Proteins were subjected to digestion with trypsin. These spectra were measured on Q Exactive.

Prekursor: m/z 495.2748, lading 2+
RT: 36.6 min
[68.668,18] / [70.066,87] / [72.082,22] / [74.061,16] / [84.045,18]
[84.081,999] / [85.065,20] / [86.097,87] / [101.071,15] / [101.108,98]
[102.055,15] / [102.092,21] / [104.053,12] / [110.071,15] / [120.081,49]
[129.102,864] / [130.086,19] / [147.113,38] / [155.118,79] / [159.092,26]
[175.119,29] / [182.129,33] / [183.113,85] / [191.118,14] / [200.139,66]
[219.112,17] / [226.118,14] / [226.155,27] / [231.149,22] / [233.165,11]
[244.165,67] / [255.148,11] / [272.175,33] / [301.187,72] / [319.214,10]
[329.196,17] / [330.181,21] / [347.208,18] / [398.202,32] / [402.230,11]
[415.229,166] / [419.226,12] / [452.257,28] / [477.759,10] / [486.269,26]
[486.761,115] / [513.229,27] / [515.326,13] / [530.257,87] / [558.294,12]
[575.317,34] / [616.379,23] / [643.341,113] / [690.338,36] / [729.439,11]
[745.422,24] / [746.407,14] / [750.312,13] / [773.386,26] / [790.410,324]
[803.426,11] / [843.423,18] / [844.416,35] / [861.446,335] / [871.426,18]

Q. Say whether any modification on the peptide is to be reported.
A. No, none to report.

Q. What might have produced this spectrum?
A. KAFLDNGPK
Certainty: 0.99

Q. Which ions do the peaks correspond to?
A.
147.113: y1
244.165: y2
301.187: y3
415.229: y4
530.257: y5
643.341: y6
790.410: y7
861.446: y8
200.139: b2
347.208: b3
575.317: b5
129.102: y1-H2O
130.086: y1-NH3
226.155: y2-H2O
398.202: y4-NH3
513.229: y5-NH3
773.386: y7-NH3
844.416: y8-NH3
182.129: b2-H2O
183.113: b2-NH3
329.196: b3-H2O
330.181: b3-NH3
558.294: b5-NH3
101.108: a1
319.214: a3
486.269: prec-H2O^2+
486.761: prec-NH3^2+
191.118: internal AF-CO
219.112: internal AF
70.066: immonium P
84.081: immonium K-NH3
86.097: immonium L/I
120.081: immonium F

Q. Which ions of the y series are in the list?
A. y1, y2, y3, y4, y5, y6, y7 and y8.

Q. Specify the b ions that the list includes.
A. b2, b3 and b5.

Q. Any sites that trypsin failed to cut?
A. 1, namely after K1.